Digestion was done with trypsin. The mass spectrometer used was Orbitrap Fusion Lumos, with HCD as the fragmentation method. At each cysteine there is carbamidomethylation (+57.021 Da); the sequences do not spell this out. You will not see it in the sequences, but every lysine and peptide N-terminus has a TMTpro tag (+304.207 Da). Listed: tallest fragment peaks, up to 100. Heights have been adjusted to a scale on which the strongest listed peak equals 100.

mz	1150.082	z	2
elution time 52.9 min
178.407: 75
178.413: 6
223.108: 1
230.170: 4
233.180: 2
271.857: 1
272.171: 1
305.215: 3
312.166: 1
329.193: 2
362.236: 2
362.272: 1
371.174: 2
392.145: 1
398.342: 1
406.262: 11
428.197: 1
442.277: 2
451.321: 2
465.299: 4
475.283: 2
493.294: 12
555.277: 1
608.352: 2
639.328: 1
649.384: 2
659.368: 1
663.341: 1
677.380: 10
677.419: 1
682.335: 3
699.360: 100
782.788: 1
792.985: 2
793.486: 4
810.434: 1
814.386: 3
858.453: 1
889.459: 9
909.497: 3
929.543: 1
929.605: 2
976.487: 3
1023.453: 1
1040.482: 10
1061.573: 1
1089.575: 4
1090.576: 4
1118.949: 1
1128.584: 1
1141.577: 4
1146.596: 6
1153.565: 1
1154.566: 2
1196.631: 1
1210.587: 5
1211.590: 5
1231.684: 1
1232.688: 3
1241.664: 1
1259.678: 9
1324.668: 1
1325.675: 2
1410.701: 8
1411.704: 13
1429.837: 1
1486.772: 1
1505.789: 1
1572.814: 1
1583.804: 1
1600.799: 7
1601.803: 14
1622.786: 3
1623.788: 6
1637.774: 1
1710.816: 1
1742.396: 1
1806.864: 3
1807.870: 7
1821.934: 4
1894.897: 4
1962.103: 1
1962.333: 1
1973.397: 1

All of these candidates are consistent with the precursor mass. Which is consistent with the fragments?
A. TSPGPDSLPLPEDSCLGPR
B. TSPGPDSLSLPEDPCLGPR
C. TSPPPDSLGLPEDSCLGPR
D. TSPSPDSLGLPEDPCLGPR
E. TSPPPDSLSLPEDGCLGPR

It's D: TSPSPDSLGLPEDPCLGPR. Matched b and y ions per candidate: 6 for A, 13 for B, 6 for C, 20 for D and 6 for E.

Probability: 0.99
Assigned peaks:
272.171 → y2
305.215 → whole tag
312.166 → y3-NH3
329.193 → y3
371.174 → int(PCL)
406.262 → b1
428.197 → int(PCLG)
442.277 → y4
465.299 → a2
475.283 → b2-H2O
493.294 → b2
649.384 → a4
659.368 → b4-H2O
677.380 → b4
682.335 → y6-NH3
699.360 → y6
814.386 → y7
889.459 → b6
976.487 → b7
1023.453 → y9-NH3
1040.482 → y9
1061.573 → a8
1089.575 → b8
1090.576 → b8 isotope
1128.584 → b9-H2O
1141.577 → prec-NH3++
1146.596 → b9
1153.565 → y10
1154.566 → y10 isotope
1210.587 → y11
1211.590 → y11 isotope
1231.684 → a10
1241.664 → b10-H2O
1259.678 → b10
1410.701 → y13
1411.704 → y13 isotope
1572.814 → a13
1600.799 → b13
1622.786 → y15
1623.788 → y15 isotope
1806.864 → y17